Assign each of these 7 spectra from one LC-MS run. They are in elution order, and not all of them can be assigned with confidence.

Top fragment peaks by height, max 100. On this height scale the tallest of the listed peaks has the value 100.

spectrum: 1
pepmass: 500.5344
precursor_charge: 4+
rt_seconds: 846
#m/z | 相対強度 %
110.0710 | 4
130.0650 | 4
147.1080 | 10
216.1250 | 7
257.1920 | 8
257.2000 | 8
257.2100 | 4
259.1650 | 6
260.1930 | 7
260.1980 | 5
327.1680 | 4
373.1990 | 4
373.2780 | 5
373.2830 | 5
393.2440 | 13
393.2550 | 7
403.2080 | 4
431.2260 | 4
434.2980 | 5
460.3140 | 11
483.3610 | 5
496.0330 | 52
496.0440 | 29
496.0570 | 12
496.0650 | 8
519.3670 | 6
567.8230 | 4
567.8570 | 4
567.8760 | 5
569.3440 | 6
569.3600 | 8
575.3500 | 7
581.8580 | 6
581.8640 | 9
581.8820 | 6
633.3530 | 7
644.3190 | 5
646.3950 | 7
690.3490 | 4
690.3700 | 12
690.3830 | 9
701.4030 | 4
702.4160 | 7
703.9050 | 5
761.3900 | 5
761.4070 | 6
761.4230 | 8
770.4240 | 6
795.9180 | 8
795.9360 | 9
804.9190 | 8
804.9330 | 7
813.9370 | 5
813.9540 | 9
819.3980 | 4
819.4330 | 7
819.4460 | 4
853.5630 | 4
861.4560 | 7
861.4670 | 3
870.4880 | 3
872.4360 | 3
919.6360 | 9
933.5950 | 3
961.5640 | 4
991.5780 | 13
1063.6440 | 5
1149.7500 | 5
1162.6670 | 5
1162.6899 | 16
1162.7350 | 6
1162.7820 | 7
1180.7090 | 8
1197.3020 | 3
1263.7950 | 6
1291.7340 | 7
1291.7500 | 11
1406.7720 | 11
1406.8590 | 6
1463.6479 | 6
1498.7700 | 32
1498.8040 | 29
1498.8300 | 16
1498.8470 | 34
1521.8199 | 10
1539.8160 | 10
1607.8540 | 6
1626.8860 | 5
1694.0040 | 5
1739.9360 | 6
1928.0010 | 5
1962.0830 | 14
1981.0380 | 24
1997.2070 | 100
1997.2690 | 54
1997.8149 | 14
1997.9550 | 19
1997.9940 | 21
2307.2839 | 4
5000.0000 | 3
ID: ELKRIARELAEDDSILK
Chance of being right: 0.90
Other contenders: -
Interpreted peaks: y2 = 260.1980, y3 = 373.2830, y4 = 460.3140, y5 = 575.3500, y6 = 690.3700, b10 = 1180.7090, b13 = 1539.8160, b13++ = 770.4240, b14++ = 813.9370, b15 = 1739.9360, y8-H2O = 872.4360, y15-NH3++ = 870.4880, b10-H2O++ = 581.8580, b11-H2O = 1291.7500, b12-H2O = 1406.7720, b13-H2O = 1521.8199, b13-H2O++ = 761.4070, b14-H2O++ = 804.9190, b15-H2O++ = 861.4670, parent-H2O++++ = 496.0330

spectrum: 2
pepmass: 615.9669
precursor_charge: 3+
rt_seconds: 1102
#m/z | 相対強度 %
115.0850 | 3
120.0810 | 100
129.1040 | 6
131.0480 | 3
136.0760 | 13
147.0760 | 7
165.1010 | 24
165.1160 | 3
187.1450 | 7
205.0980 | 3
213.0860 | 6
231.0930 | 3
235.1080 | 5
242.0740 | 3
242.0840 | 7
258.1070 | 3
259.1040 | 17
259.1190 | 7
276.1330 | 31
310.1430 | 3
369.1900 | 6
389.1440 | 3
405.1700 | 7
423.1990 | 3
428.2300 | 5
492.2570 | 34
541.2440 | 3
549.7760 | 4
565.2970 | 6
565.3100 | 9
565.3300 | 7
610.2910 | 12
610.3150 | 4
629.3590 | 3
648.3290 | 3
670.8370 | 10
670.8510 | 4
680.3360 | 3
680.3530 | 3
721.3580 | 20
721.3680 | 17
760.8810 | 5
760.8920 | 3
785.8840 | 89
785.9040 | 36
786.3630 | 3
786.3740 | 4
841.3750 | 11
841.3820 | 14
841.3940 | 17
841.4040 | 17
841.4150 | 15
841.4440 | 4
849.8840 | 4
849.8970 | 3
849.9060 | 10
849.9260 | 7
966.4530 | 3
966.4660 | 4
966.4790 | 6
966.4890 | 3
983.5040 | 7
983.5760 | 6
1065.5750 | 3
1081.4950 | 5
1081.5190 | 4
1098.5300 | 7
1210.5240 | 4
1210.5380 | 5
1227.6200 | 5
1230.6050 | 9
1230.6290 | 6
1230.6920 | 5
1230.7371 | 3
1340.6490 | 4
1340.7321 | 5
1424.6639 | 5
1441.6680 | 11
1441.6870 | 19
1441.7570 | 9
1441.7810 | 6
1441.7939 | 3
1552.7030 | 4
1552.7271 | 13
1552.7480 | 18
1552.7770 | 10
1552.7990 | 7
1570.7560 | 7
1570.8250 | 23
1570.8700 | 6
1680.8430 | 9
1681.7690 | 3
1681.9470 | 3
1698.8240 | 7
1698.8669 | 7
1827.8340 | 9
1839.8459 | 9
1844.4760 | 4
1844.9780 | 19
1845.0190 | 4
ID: KM(ox)EEYSDLLKSTEAW
Chance of being right: 0.40
Other contenders: -
Interpreted peaks: y1 = 205.0980, y3 = 405.1700, y6 = 721.3580, b2 = 276.1330, b11 = 1340.6490, b11++ = 670.8370, b12 = 1441.6870, b13 = 1570.7560, b13++ = 785.8840, b4-NH3++ = 259.1040, b12-NH3 = 1424.6639, b13-H2O = 1552.7271, parent-NH3+++ = 610.2910, Y immonium = 136.0760

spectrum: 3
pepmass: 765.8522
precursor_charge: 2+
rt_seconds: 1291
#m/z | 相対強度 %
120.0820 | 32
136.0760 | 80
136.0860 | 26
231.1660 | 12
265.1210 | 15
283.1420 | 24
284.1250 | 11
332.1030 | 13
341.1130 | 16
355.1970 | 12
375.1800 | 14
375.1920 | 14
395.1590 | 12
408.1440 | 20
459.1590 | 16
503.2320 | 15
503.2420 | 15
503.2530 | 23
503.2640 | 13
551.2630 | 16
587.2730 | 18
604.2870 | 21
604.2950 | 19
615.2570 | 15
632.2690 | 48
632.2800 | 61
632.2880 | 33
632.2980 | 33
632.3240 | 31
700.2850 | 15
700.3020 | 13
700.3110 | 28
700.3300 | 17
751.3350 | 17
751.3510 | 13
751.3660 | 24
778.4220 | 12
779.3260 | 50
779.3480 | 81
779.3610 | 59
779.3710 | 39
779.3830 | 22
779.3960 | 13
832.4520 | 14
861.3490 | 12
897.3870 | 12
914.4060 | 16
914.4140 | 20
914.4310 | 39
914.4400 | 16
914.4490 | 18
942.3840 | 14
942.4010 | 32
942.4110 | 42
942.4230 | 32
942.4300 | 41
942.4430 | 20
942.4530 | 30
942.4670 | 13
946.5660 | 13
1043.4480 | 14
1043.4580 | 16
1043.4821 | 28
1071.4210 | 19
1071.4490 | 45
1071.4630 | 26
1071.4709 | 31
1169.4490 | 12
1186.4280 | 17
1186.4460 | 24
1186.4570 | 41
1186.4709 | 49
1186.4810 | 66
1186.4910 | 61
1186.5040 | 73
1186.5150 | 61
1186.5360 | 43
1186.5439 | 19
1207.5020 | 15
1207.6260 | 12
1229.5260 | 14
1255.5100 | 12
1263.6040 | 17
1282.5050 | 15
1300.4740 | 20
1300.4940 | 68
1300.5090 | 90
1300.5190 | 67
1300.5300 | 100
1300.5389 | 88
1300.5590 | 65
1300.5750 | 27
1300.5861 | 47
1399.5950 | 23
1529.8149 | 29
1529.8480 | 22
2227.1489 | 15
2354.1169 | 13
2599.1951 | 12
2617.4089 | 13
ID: RSMQEFYEDNVL
Chance of being right: 0.99
Other contenders: -
Interpreted peaks: y2 = 231.1660, b3 = 375.1800, b4 = 503.2420, b5 = 632.2800, b6 = 779.3480, b7 = 942.4110, b8 = 1071.4630, b9 = 1186.4810, b10 = 1300.5300, b11 = 1399.5950, b11++ = 700.3020, b5-NH3 = 615.2570, b9-NH3 = 1169.4490, b10-H2O = 1282.5050, a5 = 604.2870, a6 = 751.3510, a7 = 914.4140, a8 = 1043.4580, F immonium = 120.0820, Y immonium = 136.0760

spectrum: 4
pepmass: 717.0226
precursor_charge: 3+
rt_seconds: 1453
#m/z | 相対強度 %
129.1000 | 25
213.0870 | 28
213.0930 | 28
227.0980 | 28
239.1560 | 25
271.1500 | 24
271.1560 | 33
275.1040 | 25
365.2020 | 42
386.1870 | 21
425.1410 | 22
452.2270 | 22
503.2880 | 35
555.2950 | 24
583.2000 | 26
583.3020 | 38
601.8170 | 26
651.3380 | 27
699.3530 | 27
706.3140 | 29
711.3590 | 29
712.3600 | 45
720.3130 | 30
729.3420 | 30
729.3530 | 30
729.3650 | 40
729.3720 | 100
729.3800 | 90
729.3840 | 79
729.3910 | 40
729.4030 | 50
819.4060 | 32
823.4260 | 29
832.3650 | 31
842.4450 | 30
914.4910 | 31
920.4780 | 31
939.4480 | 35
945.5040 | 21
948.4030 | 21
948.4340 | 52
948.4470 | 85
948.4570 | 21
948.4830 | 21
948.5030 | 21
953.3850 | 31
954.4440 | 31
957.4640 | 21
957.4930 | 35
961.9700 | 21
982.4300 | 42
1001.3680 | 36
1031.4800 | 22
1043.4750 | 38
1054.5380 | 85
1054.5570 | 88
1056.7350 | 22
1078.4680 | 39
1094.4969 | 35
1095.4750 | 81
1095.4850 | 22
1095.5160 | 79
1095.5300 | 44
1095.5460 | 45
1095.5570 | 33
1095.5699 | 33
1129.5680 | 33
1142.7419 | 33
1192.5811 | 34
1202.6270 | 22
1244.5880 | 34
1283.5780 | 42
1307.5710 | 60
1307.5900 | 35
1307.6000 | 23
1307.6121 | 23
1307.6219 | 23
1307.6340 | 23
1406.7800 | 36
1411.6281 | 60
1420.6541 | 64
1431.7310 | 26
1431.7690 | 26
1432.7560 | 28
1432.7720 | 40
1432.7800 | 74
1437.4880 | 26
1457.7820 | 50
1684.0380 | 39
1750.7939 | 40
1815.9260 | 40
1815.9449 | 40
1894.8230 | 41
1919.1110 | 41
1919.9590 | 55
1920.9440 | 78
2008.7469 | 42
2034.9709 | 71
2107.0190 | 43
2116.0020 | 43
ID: IDPNHEIEFPDIPEKDLQ
Chance of being right: 0.99
Other contenders: -
Interpreted peaks: y4 = 503.2880, y6 = 729.3800, y7 = 842.4450, y8 = 957.4930, y9 = 1054.5380, y16 = 1920.9440, b6 = 706.3140, b7 = 819.4060, b8 = 948.4470, b9 = 1095.5160, b10 = 1192.5811, b11 = 1307.5900, b12 = 1420.6541, y6-H2O = 711.3590, y6-NH3 = 712.3600, b9-NH3 = 1078.4680

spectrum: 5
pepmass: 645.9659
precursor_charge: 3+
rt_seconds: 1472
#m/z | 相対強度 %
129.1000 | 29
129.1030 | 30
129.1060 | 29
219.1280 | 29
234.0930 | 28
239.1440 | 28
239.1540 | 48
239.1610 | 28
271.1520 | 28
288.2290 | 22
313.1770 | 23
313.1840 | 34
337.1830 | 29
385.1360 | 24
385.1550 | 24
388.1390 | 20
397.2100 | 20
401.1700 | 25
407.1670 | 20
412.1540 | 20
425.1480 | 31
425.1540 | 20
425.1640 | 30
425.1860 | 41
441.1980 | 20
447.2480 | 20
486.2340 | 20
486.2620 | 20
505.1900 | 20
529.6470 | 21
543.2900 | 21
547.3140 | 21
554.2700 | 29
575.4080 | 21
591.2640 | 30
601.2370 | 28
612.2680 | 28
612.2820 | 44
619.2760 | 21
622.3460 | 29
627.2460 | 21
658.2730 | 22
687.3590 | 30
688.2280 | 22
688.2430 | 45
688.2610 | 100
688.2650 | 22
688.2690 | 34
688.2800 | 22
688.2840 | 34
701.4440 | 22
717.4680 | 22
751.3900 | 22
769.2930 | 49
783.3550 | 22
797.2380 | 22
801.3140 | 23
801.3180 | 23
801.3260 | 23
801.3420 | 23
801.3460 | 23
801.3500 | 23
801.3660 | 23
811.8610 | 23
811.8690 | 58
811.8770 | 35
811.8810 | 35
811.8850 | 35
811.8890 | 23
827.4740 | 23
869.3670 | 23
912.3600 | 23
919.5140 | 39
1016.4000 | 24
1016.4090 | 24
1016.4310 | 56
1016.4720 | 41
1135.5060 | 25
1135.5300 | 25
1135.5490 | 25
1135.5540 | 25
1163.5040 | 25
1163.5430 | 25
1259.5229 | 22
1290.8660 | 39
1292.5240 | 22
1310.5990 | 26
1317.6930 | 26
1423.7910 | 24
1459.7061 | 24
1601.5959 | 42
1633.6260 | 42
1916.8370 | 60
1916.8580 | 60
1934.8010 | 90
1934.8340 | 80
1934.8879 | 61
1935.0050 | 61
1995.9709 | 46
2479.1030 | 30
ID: TPDPSKFFSQLSSEHGGD
Chance of being right: 0.90
Other contenders: -
Interpreted peaks: y4 = 385.1550, y7 = 688.2610, y8 = 801.3420, y8++ = 401.1700, y10 = 1016.4310, y11 = 1163.5040, y15++ = 811.8770, y17+++ = 612.2820, b10 = 1135.5490, y9-NH3 = 912.3600

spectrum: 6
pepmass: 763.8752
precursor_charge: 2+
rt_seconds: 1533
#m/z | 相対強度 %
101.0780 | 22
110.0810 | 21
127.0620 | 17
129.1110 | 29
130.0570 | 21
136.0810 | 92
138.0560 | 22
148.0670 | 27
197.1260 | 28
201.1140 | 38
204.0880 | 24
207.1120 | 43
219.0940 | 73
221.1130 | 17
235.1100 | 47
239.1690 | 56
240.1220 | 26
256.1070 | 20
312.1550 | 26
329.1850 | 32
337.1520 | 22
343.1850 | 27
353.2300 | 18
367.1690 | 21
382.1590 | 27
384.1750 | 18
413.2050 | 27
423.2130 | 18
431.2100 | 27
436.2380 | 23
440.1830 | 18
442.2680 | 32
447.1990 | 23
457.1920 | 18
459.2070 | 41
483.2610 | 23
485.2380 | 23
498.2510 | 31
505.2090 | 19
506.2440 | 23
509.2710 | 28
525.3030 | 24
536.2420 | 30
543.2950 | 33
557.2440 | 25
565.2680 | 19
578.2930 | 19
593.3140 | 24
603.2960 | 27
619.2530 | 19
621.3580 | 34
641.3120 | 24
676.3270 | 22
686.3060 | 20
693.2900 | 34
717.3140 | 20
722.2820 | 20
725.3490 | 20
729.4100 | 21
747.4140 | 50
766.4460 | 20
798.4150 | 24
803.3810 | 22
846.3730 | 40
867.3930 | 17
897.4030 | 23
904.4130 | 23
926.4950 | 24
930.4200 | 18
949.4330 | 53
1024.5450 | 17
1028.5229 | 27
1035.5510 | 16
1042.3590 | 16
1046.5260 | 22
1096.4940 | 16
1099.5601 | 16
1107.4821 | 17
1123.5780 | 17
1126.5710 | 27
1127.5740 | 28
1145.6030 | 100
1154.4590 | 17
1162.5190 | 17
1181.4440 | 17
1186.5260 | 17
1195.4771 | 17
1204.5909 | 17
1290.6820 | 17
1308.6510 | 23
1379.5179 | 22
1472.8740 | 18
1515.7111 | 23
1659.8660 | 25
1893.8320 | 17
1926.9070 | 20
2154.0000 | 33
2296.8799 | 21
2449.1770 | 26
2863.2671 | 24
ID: VTQLTGFSDPVYAE
Chance of being right: 0.99
Other contenders: -
Interpreted peaks: y2 = 219.0940, y3 = 382.1590, y5 = 578.2930, b3 = 329.1850, b4 = 442.2680, b7 = 747.4140, b10 = 1046.5260, b11 = 1145.6030, b12 = 1308.6510, b3-NH3 = 312.1550, b5-H2O = 525.3030, b7-H2O = 729.4100, b10-H2O = 1028.5229, b11-H2O = 1127.5740

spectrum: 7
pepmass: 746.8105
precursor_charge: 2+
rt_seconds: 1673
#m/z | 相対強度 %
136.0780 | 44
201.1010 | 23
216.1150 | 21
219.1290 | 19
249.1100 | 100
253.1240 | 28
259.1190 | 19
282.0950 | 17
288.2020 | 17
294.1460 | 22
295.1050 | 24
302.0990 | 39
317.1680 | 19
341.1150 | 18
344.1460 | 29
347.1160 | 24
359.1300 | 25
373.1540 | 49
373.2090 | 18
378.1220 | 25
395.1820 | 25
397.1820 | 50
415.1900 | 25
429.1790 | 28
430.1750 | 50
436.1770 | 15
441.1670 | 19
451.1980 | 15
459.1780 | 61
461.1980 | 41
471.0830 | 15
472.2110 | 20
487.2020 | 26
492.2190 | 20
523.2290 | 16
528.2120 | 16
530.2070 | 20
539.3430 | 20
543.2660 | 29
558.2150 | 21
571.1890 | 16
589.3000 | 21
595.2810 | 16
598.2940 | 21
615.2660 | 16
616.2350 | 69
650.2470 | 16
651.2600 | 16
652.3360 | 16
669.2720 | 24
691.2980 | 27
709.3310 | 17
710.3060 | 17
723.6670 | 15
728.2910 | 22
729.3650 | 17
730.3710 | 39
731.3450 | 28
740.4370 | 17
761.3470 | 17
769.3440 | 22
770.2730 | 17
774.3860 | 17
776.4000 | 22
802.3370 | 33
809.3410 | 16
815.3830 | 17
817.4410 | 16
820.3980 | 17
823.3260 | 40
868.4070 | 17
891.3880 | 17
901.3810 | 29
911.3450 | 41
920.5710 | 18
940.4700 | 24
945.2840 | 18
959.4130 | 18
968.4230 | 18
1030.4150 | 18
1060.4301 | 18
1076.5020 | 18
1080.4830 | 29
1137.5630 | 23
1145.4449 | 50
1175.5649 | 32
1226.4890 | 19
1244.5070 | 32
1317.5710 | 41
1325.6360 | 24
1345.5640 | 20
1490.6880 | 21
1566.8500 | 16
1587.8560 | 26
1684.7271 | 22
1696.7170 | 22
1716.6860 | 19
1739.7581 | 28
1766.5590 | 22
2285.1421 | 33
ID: GADDAWADVEDVTE
Chance of being right: 0.90
Other contenders: -
Interpreted peaks: y2 = 249.1100, b6 = 616.2350, b9 = 901.3810, b10 = 1030.4150, b11 = 1145.4449, b12 = 1244.5070, b13 = 1345.5640, b4-H2O = 341.1150, b7-H2O = 669.2720, b12-H2O = 1226.4890, a13 = 1317.5710

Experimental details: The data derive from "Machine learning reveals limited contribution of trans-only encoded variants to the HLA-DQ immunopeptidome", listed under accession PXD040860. This one is from Homo sapiens. Keep in mind that nobody digested this sample with a protease before measuring it. Which instrument? TripleTOF 5600.